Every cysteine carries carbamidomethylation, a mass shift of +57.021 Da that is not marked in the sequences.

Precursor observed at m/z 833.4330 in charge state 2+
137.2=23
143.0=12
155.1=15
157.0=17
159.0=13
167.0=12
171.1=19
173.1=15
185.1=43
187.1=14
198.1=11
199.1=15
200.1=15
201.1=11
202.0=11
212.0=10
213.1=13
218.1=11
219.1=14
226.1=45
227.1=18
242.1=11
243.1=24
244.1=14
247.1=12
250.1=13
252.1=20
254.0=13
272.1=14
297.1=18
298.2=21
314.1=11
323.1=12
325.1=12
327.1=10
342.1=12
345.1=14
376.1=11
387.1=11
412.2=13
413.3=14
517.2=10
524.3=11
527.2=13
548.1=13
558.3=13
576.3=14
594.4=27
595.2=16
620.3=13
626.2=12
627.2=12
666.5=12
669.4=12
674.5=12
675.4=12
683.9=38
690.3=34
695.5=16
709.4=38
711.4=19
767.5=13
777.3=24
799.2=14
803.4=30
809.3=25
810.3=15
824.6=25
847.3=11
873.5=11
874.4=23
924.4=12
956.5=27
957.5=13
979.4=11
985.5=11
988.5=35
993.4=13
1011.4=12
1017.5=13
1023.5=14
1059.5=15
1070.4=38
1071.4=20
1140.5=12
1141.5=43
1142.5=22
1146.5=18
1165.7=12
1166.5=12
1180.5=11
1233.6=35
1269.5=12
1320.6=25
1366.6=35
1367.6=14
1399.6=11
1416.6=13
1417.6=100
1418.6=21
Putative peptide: VAEPQANFNTPQALR(+10) (99%)
PTMs: a heavy SILAC label on R15
Monoisotopic mass: 1664.8510 Da
Precursor mass error: +0.3 ppm
Share of listed intensity explained: 27%
Backbone bonds with an ion: 10 of 14
Source protein: YY1-associated protein 1 (YY1AP1, Q9H869)
Position in protein: 94-108
Taxon: Homo sapiens
Precursor neutral mass: 1664.851 Da
Ion assignments: a2 = 143.0, y1-H2O = 167.0, b2 = 171.1, y1 = 185.1, a3 = 272.1, y2 = 298.2, y5-H2O = 576.3, y5 = 594.4, y12 2+ = 683.9, y6 = 695.5, y7 = 809.3, y7 M+1 = 810.3, precursor-H2O 2+ = 824.6, y8 = 956.5, y8 M+1 = 957.5, y9 = 1070.4, y9 M+1 = 1071.4, y10 = 1141.5, y10 M+1 = 1142.5, y12 = 1366.6, y12 M+1 = 1367.6

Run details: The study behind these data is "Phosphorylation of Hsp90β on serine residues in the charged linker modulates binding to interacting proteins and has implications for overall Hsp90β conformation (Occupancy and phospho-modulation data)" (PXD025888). Sample organism: Homo sapiens. Analysis was carried out on Orbitrap Fusion. The fragment scans are low resolution (about ±0.5 m/z).